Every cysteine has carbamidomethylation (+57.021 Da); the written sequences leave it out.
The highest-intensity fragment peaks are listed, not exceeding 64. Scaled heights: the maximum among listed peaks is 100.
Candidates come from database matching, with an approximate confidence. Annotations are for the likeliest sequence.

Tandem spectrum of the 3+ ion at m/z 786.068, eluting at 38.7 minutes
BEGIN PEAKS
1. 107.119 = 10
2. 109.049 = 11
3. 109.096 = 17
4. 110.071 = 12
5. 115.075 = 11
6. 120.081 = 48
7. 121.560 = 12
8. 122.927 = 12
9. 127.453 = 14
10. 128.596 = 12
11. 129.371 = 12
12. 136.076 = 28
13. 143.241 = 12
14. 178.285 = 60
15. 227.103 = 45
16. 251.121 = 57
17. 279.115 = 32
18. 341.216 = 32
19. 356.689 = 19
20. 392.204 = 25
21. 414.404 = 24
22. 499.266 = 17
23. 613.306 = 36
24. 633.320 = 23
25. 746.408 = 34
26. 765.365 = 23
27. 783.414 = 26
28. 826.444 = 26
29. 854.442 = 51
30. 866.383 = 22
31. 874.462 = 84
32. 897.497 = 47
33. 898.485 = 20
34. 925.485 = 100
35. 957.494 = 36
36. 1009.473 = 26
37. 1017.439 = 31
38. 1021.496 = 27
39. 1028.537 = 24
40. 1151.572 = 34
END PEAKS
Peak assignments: b6(2+) (356.689), b7(2+) (392.204), b4 (499.266), b5 (613.306), y5 (633.320), y6 (746.408), b7 (783.414), b8 (854.442), y8 (874.462), b9 (925.485), y9-CH4SO (957.494), y9 (1021.496), y10-CH4SO (1028.537), b11 (1151.572)
Peptide matches:
#1 RDVQNVAAAPELAM[+15.9949]GALELESR (0.99)
Mods: oxidation on M14; Chemical formula: C98H166N30O35S; Calculated mass: 2355.1853 Da; Intensity explained: 45%; Backbone bonds with an ion: 11 of 21; Source protein: Sulfhydryl oxidase 1 (QSOX1, O00391); Protein positions: 553-574; Species: Homo sapiens; Order not shown by the fragments: R1-Q4, P10-E11, L12-A13, G15-A16, E18-R22

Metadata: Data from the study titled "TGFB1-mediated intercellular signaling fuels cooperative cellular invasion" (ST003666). Species sampled: Homo sapiens. Recorded for this sample: material: conditioned medium; strain: follower subpopulation. The proteins had been digested by trypsin. Instrument used: Thermo Orbitrap Fusion Lumos Tribrid. Fragmentation used: HCD.